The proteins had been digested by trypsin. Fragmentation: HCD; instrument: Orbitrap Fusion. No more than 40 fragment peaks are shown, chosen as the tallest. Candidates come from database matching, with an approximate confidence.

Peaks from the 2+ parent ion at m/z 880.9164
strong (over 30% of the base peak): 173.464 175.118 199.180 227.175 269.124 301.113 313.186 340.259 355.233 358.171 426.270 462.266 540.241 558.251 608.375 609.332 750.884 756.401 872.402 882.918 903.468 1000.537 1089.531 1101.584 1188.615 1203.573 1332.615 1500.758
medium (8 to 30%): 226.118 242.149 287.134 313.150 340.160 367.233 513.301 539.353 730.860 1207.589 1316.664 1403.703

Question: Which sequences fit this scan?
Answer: AGGDKENGEFFFSVTR, probability 99%

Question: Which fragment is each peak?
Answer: 1203.57 y10, 1332.62 y11, 1089.53 y9, 903.47 y7, 175.12 y1, 558.25 b6, 872.40 precursor-NH3++, 462.27 y4, 756.40 y6, 540.24 b6-H2O, 358.17 int GGDK, 301.11 b4, 609.33 y5, 730.86 y12++
Likely interfering peptide: ASVPSGASTGVNEALELR, charge 2, m/z 879.46; its peaks: 1000.54 y9, 1101.58 y10, 1188.62 y11, 1403.70 y14, 1500.76 y15